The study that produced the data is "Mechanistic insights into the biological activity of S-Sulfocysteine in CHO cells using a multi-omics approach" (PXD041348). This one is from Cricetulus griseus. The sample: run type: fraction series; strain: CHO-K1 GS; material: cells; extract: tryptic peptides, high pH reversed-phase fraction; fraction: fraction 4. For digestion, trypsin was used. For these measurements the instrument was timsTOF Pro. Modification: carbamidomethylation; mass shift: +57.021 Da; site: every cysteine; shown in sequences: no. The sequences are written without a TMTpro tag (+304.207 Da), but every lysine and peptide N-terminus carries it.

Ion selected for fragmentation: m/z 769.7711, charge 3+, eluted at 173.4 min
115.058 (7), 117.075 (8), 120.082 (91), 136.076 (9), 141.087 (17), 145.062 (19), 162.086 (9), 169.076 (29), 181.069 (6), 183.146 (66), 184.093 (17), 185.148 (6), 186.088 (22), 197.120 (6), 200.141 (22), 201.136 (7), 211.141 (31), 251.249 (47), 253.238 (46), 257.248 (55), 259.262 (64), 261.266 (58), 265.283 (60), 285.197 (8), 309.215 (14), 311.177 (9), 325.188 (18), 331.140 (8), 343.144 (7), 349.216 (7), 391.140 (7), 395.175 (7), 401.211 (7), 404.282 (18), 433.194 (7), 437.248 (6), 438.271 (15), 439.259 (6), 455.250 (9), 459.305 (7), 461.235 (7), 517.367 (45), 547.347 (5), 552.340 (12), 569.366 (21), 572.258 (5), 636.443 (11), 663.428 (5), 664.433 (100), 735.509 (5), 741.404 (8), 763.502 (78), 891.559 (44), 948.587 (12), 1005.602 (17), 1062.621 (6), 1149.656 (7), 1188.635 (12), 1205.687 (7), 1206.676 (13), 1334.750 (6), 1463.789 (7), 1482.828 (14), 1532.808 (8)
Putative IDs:
- VIFVQGGGSGQFSAVPLNLI: very high
Molecular formula: C101[13C]7H172N24[15N]2O29
Theoretical neutral mass: 2306.2959 Da
Backbone bonds with an ion: 11 of 19
Observed mass: 2306.291 Da
Peak annotations: F immonium at 120.08, internal PLN at 325.19, b1 at 404.28, internal PLNL at 438.27, b2 at 517.37, y5-NH3 at 552.34, y5 at 569.37, a3 at 636.44, b3 at 664.43, a4 at 735.51, b4 at 763.50, b5 at 891.56, b6 at 948.59, b7 at 1005.60, b8 at 1062.62, b9 at 1149.66, b10 at 1206.68, b12-H2O at 1463.79